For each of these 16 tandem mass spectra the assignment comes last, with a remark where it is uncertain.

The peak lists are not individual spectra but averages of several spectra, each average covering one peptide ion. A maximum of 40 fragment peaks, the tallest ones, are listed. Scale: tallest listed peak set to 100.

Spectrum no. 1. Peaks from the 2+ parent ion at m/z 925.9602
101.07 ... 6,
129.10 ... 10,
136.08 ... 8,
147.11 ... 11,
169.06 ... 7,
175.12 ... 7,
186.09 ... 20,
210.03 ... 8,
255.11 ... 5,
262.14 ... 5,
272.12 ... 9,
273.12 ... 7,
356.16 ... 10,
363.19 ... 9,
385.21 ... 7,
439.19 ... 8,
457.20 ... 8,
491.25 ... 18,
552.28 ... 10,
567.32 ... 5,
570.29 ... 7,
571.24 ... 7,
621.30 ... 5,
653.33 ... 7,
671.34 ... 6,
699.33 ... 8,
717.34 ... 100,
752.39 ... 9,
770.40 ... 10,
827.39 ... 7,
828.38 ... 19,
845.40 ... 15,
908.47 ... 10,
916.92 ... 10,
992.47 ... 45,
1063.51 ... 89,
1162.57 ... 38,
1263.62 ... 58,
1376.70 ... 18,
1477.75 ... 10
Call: GQSTTLTVAFQPEGATDK, very strong
Peak assignments: 101.07 is imm Q, 129.10 is y1-H2O, 147.11 is y1, 169.06 is b2-NH3, 186.09 is b2, 255.11 is b3-H2O, 262.14 is y2, 273.12 is b3, 356.16 is b4-H2O, 363.19 is y3, 457.20 is b5-H2O, 491.25 is y5, 570.29 is b6-H2O, 571.24 is int. PEGATD, 671.34 is b7-H2O, 699.33 is y7-H2O, 717.34 is y7, 770.40 is b8-H2O, 827.39 is y8-H2O, 828.38 is y8-NH3, 845.40 is y8, 992.47 is y9, 1063.51 is y10, 1162.57 is y11, 1263.62 is y12, 1376.70 is y13, 1477.75 is y14

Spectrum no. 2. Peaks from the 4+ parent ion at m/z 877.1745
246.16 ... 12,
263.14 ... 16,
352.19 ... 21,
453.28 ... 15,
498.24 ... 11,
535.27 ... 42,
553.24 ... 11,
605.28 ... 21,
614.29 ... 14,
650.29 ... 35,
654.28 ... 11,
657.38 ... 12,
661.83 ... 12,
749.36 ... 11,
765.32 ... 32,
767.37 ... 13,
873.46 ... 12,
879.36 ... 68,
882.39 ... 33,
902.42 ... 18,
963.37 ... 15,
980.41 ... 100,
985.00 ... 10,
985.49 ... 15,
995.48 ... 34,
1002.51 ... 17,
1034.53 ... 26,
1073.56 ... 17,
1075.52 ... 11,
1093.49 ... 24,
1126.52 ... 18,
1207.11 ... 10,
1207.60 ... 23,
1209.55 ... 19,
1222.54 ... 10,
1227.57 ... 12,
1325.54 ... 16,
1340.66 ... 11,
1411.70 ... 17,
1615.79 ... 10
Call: GHTEATIDLMTLAGFKPAGVLC[Carbamidomethyl]ELTNDDGTMAR, strong
Peak assignments: 246.16 is y2, 535.27 is y5, 650.29 is y6, 765.32 is y7, 879.36 is y8, 980.41 is y9, 1093.49 is y10, 1207.11 is b23(2+), 1207.60 is b23(2+) iso1, 1222.54 is y11, 1411.70 is b14

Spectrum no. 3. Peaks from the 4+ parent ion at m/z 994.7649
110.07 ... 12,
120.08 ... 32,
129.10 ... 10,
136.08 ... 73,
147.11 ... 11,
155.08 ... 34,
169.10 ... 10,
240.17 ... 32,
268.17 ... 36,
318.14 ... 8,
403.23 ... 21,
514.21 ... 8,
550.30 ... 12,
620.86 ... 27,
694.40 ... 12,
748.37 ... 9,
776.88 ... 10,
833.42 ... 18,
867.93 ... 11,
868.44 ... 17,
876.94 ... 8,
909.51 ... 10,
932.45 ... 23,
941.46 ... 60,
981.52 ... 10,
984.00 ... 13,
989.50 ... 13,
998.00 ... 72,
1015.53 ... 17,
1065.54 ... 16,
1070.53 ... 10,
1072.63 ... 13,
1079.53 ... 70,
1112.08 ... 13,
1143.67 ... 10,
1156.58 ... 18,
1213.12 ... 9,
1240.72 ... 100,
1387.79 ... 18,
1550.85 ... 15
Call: HN[Deamidated]DAHLTLIHIDDGLSELYPGIYFPATEDILQLLK, weak
Peak assignments: 110.07 is imm H, 120.08 is imm F, 129.10 is y1-H2O, 136.08 is imm Y, 147.11 is y1, 155.08 is int. PG, 169.10 is int. PA, 268.17 is int. PGI, 318.14 is int. YPG, 514.21 is int. PATED, 620.86 is y11(2+), 694.40 is y12(2+), 909.51 is y16(2+), 989.50 is b18-H2O(2+), 1072.63 is y9, 1143.67 is y10, 1240.72 is y11, 1387.79 is y12, 1550.85 is y13

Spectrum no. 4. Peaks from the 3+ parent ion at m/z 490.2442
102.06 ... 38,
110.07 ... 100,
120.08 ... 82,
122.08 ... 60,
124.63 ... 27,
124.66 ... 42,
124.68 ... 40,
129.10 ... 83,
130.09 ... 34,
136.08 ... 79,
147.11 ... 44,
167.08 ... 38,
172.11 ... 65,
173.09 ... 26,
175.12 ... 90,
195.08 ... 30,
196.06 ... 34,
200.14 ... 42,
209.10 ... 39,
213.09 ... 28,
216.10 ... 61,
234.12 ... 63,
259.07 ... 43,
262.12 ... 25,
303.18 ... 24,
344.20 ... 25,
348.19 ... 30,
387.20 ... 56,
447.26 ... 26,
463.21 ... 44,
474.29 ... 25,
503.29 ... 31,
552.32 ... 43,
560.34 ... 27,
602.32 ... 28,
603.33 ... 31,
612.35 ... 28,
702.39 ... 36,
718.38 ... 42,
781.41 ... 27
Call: GTAHDVFEPKPDR, strong
Peak assignments: 102.06 is imm E, 110.07 is imm H, 120.08 is imm F, 175.12 is y1, 387.20 is y3, 612.35 is y5

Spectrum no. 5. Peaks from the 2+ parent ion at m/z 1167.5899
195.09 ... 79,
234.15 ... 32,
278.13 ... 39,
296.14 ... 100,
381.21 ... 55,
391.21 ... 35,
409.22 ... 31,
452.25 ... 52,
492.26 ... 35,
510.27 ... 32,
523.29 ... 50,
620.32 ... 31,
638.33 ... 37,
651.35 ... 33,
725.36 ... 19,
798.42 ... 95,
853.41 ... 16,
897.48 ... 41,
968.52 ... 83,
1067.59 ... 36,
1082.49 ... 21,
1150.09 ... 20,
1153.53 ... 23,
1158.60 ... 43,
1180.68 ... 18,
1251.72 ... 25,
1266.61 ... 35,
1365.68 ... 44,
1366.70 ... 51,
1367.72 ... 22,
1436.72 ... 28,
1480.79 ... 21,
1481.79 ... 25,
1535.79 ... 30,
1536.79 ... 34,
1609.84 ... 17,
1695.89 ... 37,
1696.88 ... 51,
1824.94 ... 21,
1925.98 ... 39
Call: GHTLTQSQN[Deamidated]DALVAVFQAAFSK, very strong
Peak assignments: 195.09 is b2, 234.15 is y2, 278.13 is b3-H2O, 296.14 is b3, 381.21 is y3, 391.21 is b4-H2O, 409.22 is b4, 452.25 is y4, 492.26 is b5-H2O, 510.27 is b5, 523.29 is y5, 620.32 is b6-H2O, 638.33 is b6, 651.35 is y6, 725.36 is b7, 798.42 is y7, 853.41 is b8, 897.48 is y8, 968.52 is y9, 1067.59 is y10, 1158.60 is parent-H2O(2+), 1180.68 is y11, 1251.72 is y12, 1536.79 is b15, 1609.84 is y15, 1696.88 is y16, 1925.98 is y18

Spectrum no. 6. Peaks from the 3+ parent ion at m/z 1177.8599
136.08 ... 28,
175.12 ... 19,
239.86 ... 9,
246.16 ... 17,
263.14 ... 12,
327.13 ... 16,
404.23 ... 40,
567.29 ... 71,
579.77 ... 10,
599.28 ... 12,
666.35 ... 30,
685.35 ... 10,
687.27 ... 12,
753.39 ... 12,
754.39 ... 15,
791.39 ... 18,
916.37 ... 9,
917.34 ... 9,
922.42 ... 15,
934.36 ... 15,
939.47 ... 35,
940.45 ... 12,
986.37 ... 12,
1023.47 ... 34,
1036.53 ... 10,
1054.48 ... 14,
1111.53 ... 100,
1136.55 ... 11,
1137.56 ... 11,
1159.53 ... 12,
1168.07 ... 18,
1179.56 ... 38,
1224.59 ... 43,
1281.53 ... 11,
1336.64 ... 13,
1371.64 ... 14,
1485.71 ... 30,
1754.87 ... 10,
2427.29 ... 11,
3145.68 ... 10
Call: GYN[Deamidated]PN[Deamidated]DSWSPYLELSASYNFLGDWSVYGTAR, weak or GYNPN[Deamidated]DSWSPYLELSASYN[Deamidated]FLGDWSVYGTAR, very weak or GYN[Deamidated]PNDSWSPYLELSASYN[Deamidated]FLGDWSVYGTAR, very weak
The peaks do not settle the modification site.
Peak assignments, taking the likeliest candidate: 136.08 is imm Y, 175.12 is y1, 246.16 is y2, 263.14 is int. VY, 404.23 is y4, 567.29 is y5, 666.35 is y6, 753.39 is y7, 939.47 is y8, 1054.48 is y9, 1111.53 is y10, 1224.59 is y11, 1371.64 is y12, 1485.71 is y13

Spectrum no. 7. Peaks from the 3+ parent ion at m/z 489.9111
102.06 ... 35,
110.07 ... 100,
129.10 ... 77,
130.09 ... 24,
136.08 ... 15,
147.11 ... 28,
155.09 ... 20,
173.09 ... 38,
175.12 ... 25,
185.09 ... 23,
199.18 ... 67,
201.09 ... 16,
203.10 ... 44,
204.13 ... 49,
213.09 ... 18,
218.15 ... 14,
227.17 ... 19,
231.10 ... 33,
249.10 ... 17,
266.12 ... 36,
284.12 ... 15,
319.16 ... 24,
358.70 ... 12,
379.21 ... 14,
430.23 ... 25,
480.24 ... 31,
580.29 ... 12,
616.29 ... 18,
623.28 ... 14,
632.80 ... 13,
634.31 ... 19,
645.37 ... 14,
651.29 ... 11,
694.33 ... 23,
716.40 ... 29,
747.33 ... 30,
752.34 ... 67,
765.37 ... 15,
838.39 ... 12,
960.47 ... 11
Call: HQLEN[Deamidated]EAGRIN[Deamidated]GK, very strong
Peak assignments: 102.06 is imm E, 110.07 is imm H, 129.10 is y1-H2O, 130.09 is y1-NH3, 147.11 is y1, 173.09 is int. EA-CO, 201.09 is int. EA, 204.13 is y2, 249.10 is b2-NH3, 266.12 is b2, 319.16 is y3, 358.70 is y7(2+), 379.21 is b3, 623.28 is b5, 632.80 is b11(2+), 645.37 is y6, 716.40 is y7, 960.47 is y9

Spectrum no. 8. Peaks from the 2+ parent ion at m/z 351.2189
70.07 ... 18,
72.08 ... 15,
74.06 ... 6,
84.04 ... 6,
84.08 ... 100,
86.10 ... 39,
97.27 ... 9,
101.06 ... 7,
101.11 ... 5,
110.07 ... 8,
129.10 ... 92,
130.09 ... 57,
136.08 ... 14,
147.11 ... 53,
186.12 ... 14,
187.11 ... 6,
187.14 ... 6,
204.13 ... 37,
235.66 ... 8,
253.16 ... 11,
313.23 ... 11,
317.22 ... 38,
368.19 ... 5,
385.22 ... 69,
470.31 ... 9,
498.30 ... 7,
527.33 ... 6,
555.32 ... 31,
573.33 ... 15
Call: GKAQIGK, very strong
Peak assignments: 84.04 is imm Q-NH3, 84.08 is imm K-NH3, 86.10 is imm L/I, 101.11 is imm K, 129.10 is y1-H2O, 130.09 is y1-NH3, 147.11 is y1, 186.12 is b2, 187.11 is y2-NH3, 204.13 is y2, 317.22 is y3, 368.19 is b4-NH3, 385.22 is b4, 470.31 is a5, 498.30 is b5, 527.33 is a6, 555.32 is b6

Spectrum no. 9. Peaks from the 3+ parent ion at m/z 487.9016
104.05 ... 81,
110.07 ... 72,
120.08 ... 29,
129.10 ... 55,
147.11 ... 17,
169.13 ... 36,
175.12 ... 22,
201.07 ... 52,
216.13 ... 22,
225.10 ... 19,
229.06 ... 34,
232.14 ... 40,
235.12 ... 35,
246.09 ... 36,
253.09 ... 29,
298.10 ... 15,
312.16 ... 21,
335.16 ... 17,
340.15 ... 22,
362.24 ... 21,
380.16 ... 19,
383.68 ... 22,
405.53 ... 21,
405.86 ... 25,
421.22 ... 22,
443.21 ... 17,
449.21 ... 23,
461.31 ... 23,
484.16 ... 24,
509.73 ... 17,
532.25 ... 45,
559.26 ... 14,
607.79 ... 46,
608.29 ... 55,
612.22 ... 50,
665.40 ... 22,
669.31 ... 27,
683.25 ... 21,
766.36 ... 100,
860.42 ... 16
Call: HC[Carbamidomethyl]ADAGANGFVSKK, very strong
Peak assignments: 110.07 is imm H, 120.08 is imm F, 129.10 is y1-H2O, 147.11 is y1, 298.10 is b2, 362.24 is y3, 461.31 is y4, 484.16 is b4, 612.22 is b6, 665.40 is y6

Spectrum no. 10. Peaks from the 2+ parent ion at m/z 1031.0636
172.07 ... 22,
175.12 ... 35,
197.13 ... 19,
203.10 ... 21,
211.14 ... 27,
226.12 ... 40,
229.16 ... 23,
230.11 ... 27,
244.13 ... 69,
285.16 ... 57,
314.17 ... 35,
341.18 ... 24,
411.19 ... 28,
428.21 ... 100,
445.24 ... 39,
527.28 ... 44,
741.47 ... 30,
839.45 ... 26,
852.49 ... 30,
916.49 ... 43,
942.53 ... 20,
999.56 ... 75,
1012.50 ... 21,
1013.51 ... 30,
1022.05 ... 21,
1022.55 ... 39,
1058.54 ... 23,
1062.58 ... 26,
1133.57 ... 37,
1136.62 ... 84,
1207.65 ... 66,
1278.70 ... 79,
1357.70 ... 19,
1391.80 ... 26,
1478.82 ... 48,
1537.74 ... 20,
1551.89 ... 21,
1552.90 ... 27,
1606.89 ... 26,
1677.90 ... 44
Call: GNLVAQSLAAHGSNPLAATLR, very strong
Peak assignments: 172.07 is b2, 175.12 is y1, 211.14 is int. PL, 226.12 is int. AAT-H2O, 244.13 is int. AAT, 285.16 is b3, 741.47 is y7, 839.45 is y17(2+), 942.53 is y9, 999.56 is y10, 1022.05 is parent-H2O(2+), 1022.55 is parent-NH3(2+), 1062.58 is b11, 1136.62 is y11, 1207.65 is y12, 1278.70 is y13, 1391.80 is y14, 1478.82 is y15, 1606.89 is y16, 1677.90 is y17

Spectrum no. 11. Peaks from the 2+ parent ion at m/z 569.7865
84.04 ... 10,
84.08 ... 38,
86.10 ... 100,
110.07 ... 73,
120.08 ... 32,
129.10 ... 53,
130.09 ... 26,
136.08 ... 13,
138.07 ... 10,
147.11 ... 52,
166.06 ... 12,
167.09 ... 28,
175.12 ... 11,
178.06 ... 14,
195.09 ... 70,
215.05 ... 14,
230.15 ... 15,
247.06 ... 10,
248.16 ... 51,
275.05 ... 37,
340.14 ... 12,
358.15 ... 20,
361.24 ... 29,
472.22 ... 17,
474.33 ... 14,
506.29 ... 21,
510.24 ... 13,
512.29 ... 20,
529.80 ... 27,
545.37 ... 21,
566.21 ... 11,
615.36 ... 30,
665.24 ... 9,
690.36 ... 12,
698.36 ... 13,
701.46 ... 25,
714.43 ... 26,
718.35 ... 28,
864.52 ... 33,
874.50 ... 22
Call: GH[Phospho]YGVALLTK, very strong
Peak assignments: 84.08 is imm K-NH3, 86.10 is imm L/I, 110.07 is imm H, 129.10 is y1-H2O, 130.09 is y1-NH3, 136.08 is imm Y, 147.11 is y1, 230.15 is y2-H2O, 247.06 is a2, 248.16 is y2, 275.05 is b2, 361.24 is y3, 474.33 is y4, 545.37 is y5, 665.24 is b6, 701.46 is y7, 864.52 is y8

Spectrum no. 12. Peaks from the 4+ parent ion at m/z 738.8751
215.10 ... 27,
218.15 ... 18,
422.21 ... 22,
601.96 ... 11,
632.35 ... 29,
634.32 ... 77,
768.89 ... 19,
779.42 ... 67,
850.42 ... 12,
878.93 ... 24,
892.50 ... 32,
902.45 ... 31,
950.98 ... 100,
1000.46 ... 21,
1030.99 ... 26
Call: HNVAPIFIC[Carbamidomethyl]PPNADDDLLRQIASYGR, weak
Peak assignments: 422.21 is b4, 601.96 is y16(3+), 632.35 is b6, 634.32 is y17(3+), 779.42 is b7, 892.50 is b8, 902.45 is y16(2+), 950.98 is y17(2+), 1030.99 is y18(2+)

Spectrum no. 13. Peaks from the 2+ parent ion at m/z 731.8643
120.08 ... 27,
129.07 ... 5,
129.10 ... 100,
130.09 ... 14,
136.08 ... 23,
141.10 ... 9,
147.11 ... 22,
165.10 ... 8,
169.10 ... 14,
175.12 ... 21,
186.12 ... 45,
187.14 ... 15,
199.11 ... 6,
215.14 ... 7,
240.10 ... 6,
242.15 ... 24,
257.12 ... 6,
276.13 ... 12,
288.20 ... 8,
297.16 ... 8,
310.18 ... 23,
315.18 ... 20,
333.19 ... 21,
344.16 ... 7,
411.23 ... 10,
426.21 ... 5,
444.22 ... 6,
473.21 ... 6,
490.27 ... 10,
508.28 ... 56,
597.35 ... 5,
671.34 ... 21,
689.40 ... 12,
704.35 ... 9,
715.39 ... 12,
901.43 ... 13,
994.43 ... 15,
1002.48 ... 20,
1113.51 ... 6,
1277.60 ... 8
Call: GKFQTTEYPTYK, very strong
Peak assignments: 120.08 is imm F, 129.10 is y1-H2O, 130.09 is y1-NH3, 136.08 is imm Y, 147.11 is y1, 169.10 is b2-NH3, 186.12 is b2, 199.11 is int. PT, 276.13 is int. FQ, 310.18 is y2, 333.19 is b3, 411.23 is y3, 490.27 is y4-H2O, 508.28 is y4, 671.34 is y5, 901.43 is y7, 1002.48 is y8, 1113.51 is y9-NH3, 1277.60 is y10

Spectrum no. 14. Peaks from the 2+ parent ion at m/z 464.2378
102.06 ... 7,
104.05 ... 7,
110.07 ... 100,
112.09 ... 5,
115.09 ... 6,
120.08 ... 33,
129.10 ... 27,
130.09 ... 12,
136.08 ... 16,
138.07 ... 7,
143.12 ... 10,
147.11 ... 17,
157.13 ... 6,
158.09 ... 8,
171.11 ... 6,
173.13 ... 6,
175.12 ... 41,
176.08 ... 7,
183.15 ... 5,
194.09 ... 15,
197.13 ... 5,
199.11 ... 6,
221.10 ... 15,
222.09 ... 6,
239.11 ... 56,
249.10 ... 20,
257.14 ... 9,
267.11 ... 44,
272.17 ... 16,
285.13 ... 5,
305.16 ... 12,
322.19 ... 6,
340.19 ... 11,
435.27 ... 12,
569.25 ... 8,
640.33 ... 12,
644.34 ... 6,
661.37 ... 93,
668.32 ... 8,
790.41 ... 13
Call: HEPEIFR, very strong
Peak assignments: 102.06 is imm E, 110.07 is imm H, 112.09 is imm R-NH3, 120.08 is imm F, 158.09 is y1-NH3, 175.12 is y1, 239.11 is a2, 249.10 is b2-H2O, 267.11 is b2, 305.16 is y2-NH3, 322.19 is y2, 340.19 is int. PEI, 435.27 is y3, 644.34 is y5-NH3, 661.37 is y5, 790.41 is y6

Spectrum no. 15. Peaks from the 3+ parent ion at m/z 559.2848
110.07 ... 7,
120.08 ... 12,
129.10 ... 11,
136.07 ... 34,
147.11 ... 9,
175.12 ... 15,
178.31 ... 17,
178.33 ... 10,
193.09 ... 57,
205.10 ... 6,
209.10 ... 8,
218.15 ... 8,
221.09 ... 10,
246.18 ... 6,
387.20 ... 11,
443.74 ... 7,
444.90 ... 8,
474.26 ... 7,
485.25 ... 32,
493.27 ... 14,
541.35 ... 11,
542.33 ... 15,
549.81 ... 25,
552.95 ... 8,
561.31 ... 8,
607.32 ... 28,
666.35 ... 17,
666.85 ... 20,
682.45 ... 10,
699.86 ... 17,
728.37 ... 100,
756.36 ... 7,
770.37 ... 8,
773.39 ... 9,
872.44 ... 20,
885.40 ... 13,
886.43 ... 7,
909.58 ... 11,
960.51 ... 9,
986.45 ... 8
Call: GYGGQDIVLPDETRR, very strong
Peak assignments: 136.07 is imm Y, 175.12 is y1, 193.09 is a2, 221.09 is b2, 387.20 is y6(2+), 443.74 is y7(2+), 493.27 is y8(2+), 549.81 is y9(2+), 561.31 is y4, 607.32 is y10(2+), 699.86 is y12(2+), 728.37 is y13(2+), 756.36 is y6-NH3, 773.39 is y6, 886.43 is b9-NH3

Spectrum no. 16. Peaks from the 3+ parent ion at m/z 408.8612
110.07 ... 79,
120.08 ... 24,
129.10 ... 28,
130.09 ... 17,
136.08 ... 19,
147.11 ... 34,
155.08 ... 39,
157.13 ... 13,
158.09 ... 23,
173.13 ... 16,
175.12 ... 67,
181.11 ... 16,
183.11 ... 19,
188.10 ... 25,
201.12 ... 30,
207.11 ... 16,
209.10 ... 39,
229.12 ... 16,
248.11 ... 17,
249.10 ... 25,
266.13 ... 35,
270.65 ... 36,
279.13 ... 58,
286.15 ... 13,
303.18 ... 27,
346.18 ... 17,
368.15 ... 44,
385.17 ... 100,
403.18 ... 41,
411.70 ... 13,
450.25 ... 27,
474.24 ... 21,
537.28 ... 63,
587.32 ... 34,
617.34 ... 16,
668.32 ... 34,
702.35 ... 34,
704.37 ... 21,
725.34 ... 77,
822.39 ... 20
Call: HQHPGMSFGAR, very strong
Peak assignments: 110.07 is imm H, 120.08 is imm F, 155.08 is int. PG, 158.09 is y1-NH3, 175.12 is y1, 248.11 is b2-H2O, 249.10 is b2-NH3, 266.13 is b2, 279.13 is b5(2+), 286.15 is y3-NH3, 303.18 is y3, 385.17 is b3-H2O, 403.18 is b3, 411.70 is y8(2+), 450.25 is y4, 537.28 is y5, 668.32 is y6, 725.34 is y7, 822.39 is y8

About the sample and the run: Sample from Escherichia coli. Fragmentation by HCD.